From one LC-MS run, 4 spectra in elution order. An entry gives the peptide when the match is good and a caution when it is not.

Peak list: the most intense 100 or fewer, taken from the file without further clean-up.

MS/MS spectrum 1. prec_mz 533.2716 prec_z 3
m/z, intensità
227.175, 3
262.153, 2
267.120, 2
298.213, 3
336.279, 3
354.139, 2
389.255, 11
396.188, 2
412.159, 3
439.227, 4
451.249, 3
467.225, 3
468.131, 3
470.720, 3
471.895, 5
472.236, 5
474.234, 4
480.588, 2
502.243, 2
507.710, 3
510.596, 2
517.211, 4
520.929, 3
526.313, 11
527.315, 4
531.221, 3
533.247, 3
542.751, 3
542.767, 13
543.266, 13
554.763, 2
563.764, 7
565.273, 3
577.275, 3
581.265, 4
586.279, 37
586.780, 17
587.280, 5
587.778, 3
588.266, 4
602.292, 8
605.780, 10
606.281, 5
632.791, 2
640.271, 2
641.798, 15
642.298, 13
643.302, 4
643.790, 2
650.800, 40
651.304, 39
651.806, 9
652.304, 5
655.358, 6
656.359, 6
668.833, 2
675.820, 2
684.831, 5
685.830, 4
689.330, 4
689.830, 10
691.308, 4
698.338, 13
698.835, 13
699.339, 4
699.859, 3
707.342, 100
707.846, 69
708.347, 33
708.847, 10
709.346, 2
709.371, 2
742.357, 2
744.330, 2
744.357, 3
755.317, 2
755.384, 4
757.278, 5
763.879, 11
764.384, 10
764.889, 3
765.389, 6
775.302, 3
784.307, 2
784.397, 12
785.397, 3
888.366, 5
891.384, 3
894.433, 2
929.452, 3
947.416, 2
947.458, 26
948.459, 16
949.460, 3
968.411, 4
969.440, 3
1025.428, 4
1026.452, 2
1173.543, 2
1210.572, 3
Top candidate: ALLESHYEEHK(cam)GK, probability 0.35 / AILESHYEEHK(cam)GK, probability 0.35
I/L variants: identical fragment masses.
Neutral mass: 1596.793 Da
Marked peaks, assuming the first: 389.255 = y3 +K(cam)GK; 526.313 = y4 +H; 655.358 = y5 +E; 784.397 = y6 +E; 947.458 = y7 +Y; 474.234 = y7^2+; 542.767 = y8^2+ +H; 586.279 = y9^2+ +S; 650.800 = y10^2+ +E; 707.342 = y11^2+ +L; 471.895 = y11^3+; 763.879 = y12^2+ +L; 298.213 = b3 +ALL; 472.236 = b8^2+; 929.452 = y7-H2O; 577.275 = y9-H2O^2+; 641.798 = y10-H2O^2+; 698.338 = y11-H2O^2+; 755.384 = y12-NH3^2+; 689.330 = b11-NH3^2+; 227.175 = internal LL; 354.139 = internal ESH; 467.225 = internal LESH; 581.265 = internal EEHK(cam); 527.315 = y4 13C; 543.266 = y8^2+ 13C; 586.780 = y9^2+ 13C; 587.280 = y9^2+ 13C2; 587.778 = y9^2+ 13C3; 642.298 = y10-H2O^2+ 13C; 651.304 = y10^2+ 13C; 651.806 = y10^2+ 13C2; 652.304 = y10^2+ 13C3; 698.835 = y11-H2O^2+ 13C; 699.339 = y11-H2O^2+ 13C2; 707.846 = y11^2+ 13C; 708.347 = y11^2+ 13C2; 708.847 = y11^2+ 13C3; 764.384 = y12^2+ 13C; 764.889 = y12^2+ 13C2; 785.397 = y6 13C; 948.459 = y7 13C; 949.460 = y7 13C2

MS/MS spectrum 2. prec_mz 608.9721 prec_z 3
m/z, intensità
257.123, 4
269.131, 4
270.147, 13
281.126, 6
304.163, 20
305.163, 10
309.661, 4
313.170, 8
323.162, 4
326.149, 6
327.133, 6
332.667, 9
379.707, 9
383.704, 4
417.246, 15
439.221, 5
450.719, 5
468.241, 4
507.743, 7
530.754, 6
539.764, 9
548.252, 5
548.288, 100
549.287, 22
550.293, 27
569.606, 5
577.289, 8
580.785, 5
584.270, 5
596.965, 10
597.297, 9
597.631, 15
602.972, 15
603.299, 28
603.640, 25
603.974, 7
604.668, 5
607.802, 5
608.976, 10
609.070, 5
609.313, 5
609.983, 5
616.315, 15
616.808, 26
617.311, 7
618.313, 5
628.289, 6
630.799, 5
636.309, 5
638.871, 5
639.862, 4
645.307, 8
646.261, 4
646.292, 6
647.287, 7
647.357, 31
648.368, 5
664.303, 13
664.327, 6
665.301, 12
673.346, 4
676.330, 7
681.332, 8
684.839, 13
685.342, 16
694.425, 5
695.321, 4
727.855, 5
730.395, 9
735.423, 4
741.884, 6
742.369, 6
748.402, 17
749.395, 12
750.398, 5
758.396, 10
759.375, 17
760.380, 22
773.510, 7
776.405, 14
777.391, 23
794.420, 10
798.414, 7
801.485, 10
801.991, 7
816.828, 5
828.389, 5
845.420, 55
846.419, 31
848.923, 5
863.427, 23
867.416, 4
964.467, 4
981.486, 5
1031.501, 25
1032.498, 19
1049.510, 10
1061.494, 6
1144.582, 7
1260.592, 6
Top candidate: QTNLHSLWD(-h2o)TVMIER, probability 0.75 / QTNLHSLWDT(-h2o)VMIER, probability 0.10
Positional isomers that this scan does not fully resolve.
Neutral mass: 1823.894 Da
Marked peaks, assuming the first: 304.163 = y2 +ER; 417.246 = y3 +I; 548.288 = y4 +M; 647.357 = y5 +V; 748.402 = y6 +T; 845.420 = y7 +D(-h2o); 1031.501 = y8 +W; 1144.582 = y9 +L; 616.315 = y10^2+ +S; 684.839 = y11^2+ +H; 798.414 = y13^2+ +NL; 848.923 = y14^2+ +T; 681.332 = b6; 794.420 = b7 +L; 730.395 = y6-H2O; 828.389 = y7-NH3; 507.743 = y8-NH3^2+; 676.330 = y11-NH3^2+; 326.149 = b3-H2O; 327.133 = b3-NH3; 664.303 = b6-NH3; 776.405 = b7-H2O; 777.391 = b7-NH3; 530.754 = b9-NH3^2+; 580.785 = b10-H2O^2+; 1260.592 = b11-NH3; 630.799 = b11-NH3^2+; 602.972 = parent-H2O^3+; 603.299 = parent-NH3^3+; 608.976 = parent^3+; 549.287 = y4 13C; 609.313 = parent^3+ 13C; 685.342 = y11^2+ 13C; 846.419 = y7 13C; 1032.498 = y8 13C

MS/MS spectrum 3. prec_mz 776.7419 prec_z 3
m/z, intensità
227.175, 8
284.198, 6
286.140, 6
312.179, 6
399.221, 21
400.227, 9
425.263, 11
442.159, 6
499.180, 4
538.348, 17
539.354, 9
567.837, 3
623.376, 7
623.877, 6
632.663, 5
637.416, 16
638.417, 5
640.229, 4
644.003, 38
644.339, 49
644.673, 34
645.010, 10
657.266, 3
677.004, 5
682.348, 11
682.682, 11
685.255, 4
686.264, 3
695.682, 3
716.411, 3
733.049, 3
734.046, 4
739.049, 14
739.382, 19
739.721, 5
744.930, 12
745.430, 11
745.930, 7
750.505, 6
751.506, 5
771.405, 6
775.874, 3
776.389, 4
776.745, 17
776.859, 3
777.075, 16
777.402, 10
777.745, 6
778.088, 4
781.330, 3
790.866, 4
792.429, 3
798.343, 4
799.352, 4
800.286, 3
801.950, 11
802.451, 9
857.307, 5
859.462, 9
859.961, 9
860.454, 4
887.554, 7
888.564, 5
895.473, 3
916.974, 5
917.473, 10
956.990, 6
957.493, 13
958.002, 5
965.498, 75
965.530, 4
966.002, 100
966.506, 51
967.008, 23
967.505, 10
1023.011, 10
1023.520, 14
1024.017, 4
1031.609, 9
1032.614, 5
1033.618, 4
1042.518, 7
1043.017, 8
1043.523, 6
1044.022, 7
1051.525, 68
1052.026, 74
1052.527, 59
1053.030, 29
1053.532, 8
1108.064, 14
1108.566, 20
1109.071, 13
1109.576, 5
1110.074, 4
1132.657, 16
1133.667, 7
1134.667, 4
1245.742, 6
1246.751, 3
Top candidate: ILGDPDDNGWITGSHIVILHR, probability 0.99
PTMs: none
Intensity explained: 80%
Bond coverage: 18 of 20
Neutral mass: 2327.204 Da
Residues the ladder does not order: G13-S14, H20-R21
Marked peaks: 312.179 = y2 +HR; 425.263 = y3 +L; 538.348 = y4 +I; 637.416 = y5 +V; 750.505 = y6 +I; 887.554 = y7 +H; 1031.609 = y9 +GS; 1132.657 = y10 +T; 1245.742 = y11 +I; 623.376 = y11^2+; 716.411 = y12^2+ +W; 744.930 = y13^2+ +G; 801.950 = y14^2+ +N; 859.462 = y15^2+ +D; 916.974 = y16^2+ +D; 965.498 = y17^2+ +P; 1023.011 = y18^2+ +D; 682.348 = y18^3+; 1051.525 = y19^2+ +G; 1108.064 = y20^2+ +L; 739.049 = y20^3+; 227.175 = b2 +IL; 284.198 = b3 +G; 399.221 = b4 +D; 956.990 = y17-NH3^2+; 1042.518 = y19-H2O^2+; 776.745 = parent^3+; 286.140 = internal LGD; 442.159 = internal PDDN; 499.180 = internal PDDNG; 685.255 = internal PDDNGW; 400.227 = b4 13C; 539.354 = y4 13C; 623.877 = y11^2+ 13C; 638.417 = y5 13C; 682.682 = y18^3+ 13C; 686.264 = internal PDDNGW 13C; 739.382 = y20^3+ 13C; 739.721 = y20^3+ 13C2; 745.430 = y13^2+ 13C; 745.930 = y13^2+ 13C2; 751.506 = y6 13C; 777.075 = parent^3+ 13C; 802.451 = y14^2+ 13C; 859.961 = y15^2+ 13C; 860.454 = y15^2+ 13C2; 888.564 = y7 13C; 917.473 = y16^2+ 13C; 957.493 = y17-NH3^2+ 13C; 958.002 = y17-NH3^2+ 13C2; 966.002 = y17^2+ 13C; 966.506 = y17^2+ 13C2; 967.008 = y17^2+ 13C3; 1023.520 = y18^2+ 13C; 1024.017 = y18^2+ 13C2; 1032.614 = y9 13C; 1033.618 = y9 13C2; 1043.017 = y19-H2O^2+ 13C; 1043.523 = y19-H2O^2+ 13C2; 1044.022 = y19-H2O^2+ 13C3; 1052.026 = y19^2+ 13C; 1052.527 = y19^2+ 13C2; 1053.030 = y19^2+ 13C3; 1108.566 = y20^2+ 13C; 1109.071 = y20^2+ 13C2; 1109.576 = y20^2+ 13C3; 1133.667 = y10 13C; 1134.667 = y10 13C2; 1246.751 = y11 13C

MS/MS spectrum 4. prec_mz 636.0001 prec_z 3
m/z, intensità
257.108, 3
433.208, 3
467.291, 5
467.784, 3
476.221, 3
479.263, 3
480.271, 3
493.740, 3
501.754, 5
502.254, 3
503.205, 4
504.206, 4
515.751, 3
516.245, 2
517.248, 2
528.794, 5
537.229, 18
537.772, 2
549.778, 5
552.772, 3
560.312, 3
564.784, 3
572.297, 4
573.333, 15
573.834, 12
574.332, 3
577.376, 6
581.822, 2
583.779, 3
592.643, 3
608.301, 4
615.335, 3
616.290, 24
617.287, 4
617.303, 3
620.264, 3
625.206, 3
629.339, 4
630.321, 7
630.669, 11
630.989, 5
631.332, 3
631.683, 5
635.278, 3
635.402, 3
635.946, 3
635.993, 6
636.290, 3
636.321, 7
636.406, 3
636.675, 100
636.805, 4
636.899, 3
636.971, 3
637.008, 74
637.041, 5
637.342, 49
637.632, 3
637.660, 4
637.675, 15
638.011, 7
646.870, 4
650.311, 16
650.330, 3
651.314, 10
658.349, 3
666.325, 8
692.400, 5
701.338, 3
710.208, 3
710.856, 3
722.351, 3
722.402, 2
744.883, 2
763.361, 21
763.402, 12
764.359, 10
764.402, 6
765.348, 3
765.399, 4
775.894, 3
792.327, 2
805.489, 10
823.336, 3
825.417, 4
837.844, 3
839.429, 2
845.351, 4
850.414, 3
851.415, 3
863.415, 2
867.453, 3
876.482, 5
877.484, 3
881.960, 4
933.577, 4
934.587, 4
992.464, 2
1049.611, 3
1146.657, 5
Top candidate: DLHIENQT(-h2o)PLLIAC(cam)MR, probability 0.85
PTMs: dehydration on T8 and carbamidomethylation on C14
Intensity explained: 17%
Bond coverage: 9 of 15
Neutral mass: 1904.978 Da
Residues the ladder does not order: D1-L2, H3-I4, T8-P9, A13-R16
Marked peaks: 537.229 = y4; 650.311 = y5 +I; 763.402 = y6 +L; 876.482 = y7 +L; 528.794 = y9^2+ +T(-h2o)P; 839.429 = y14^2+; 479.263 = b4; 608.301 = b5 +E; 722.351 = b6 +N; 850.414 = b7 +Q; 515.751 = b9^2+ +T(-h2o)P; 572.297 = b10^2+ +L; 630.321 = parent-NH3^3+; 635.993 = parent^3+; 651.314 = y5 13C; 764.402 = y6 13C; 765.399 = y6 13C2; 851.415 = b7 13C; 877.484 = y7 13C

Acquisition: The sample was obtained from Adineta vaga. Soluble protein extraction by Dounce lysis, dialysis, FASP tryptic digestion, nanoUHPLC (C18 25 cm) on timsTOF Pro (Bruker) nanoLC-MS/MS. Sample details: material: whole animal soluble protein extract. Enzyme used for proteolysis: trypsin. Data acquired on timsTOF Pro.